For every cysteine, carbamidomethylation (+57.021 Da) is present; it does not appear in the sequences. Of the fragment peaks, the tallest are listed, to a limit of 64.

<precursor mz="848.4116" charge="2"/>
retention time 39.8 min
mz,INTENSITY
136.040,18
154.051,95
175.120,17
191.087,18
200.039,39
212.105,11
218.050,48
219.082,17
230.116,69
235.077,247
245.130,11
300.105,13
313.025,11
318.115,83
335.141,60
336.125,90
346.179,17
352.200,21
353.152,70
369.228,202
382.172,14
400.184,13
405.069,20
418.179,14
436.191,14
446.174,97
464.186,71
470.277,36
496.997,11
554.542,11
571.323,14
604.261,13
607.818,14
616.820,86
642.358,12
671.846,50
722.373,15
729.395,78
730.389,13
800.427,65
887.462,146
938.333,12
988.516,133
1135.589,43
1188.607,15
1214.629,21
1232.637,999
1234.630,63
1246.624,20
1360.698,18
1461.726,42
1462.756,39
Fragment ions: y1 (175.12); y3 (369.23); y4 (470.28); y5 (571.32); y6 (642.36); y7 (729.40); y8 (800.43); y9 (887.46); y10 (988.52); y11 (1135.59); y12 (1232.64); y12(2+) (616.82); y13 (1360.70); y14 (1461.73); b2 (235.08); b3 (336.13); b4 (464.19); y3-NH3 (352.20); y12-H2O (1214.63); y12-H2O(2+) (607.82); y13-H2O(2+) (671.85); y14-H2O(2+) (722.37); b3-H2O (318.12); b4-CH4SO (400.18); b4-H2O (446.17); a4 (436.19); internal TQ-H2O (212.11); internal TQ (230.12); internal PF (245.13); internal PFT (346.18)
Best hit: SM[+15.9949]TQPFTSASATTPPR, probability 0.99
Calculated mass: 1694.7934 Da; Explained intensity: 81%; Bonds covered: 13 of 15; Source protein: Ly6/PLAUR domain-containing protein 5 (LYPD5, Q6UWN5); Species: Homo sapiens; Precursor neutral mass: 1694.809 Da; Residues whose order the peaks leave open: S1-M2

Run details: Organism: Homo sapiens. For digestion, trypsin was used. Fragmentation mode: HCD.